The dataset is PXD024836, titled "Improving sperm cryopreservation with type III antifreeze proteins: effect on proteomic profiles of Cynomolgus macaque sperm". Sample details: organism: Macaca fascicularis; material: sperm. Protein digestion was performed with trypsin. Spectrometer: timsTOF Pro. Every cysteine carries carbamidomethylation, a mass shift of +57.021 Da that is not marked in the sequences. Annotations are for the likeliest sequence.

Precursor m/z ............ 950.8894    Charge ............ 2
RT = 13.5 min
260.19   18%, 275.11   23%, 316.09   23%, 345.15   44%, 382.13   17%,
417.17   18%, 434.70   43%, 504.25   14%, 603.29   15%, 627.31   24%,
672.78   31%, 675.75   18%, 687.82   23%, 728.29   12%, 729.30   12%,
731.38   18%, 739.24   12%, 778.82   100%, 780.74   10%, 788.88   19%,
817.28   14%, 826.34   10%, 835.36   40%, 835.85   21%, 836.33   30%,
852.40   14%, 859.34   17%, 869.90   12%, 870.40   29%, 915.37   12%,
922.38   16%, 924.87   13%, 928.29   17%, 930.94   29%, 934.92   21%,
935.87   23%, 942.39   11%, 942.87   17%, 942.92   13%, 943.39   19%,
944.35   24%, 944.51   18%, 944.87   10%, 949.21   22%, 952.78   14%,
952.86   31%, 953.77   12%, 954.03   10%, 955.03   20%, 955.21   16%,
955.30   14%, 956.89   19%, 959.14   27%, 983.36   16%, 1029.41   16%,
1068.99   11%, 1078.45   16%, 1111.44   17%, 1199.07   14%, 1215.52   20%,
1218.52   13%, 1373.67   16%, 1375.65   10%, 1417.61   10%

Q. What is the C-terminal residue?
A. Residue: arginine (R).

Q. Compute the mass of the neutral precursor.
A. From (m/z − 1.00728) × 2 we get 1899.764 Da.

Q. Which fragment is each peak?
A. 778.82 y12^2, 345.15 b3, 835.36 y13^2, 672.78 y10^2, 1215.52 y9, 382.13 DEH internal, 1111.44 b9, 1078.45 y8, 983.36 b8, 915.37 y14^2, 942.39 p-NH3^2, 826.34 y13-H2O^2

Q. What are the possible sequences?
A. ACLPDEHCQSTTYYR (confidence 99%)

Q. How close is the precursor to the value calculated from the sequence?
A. Error -12.5 ppm vs. calculated m/z 950.9013.

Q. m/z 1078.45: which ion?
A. Assignment for m/z 1078.45: y8, i.e. the last 8 residues (CQSTTYYR), charge 1+.

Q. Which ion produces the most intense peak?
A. The peak at m/z 778.82 comes from y12^2, that is, the last 12 residues (PDEHCQSTTYYR), charge 2+.